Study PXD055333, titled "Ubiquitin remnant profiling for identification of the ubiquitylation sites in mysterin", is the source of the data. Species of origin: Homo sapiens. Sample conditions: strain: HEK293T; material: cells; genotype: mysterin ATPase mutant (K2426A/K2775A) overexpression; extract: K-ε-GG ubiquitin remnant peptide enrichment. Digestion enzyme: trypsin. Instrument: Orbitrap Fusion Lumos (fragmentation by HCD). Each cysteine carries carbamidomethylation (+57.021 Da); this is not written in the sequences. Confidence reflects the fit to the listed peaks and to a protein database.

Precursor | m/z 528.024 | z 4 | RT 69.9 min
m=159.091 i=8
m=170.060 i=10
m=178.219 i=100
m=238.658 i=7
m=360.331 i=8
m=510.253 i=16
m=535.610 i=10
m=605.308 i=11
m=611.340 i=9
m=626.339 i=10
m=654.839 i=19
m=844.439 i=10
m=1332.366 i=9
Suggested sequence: WMLQK(gg)GFLKEEDLTEK - 0.60
Measured neutral mass: 2108.067 Da
Peaks accounted for: 159.09 (immonium W) | 605.31 (y5) | 626.34 (y10 2+) | 654.84 (y11 2+)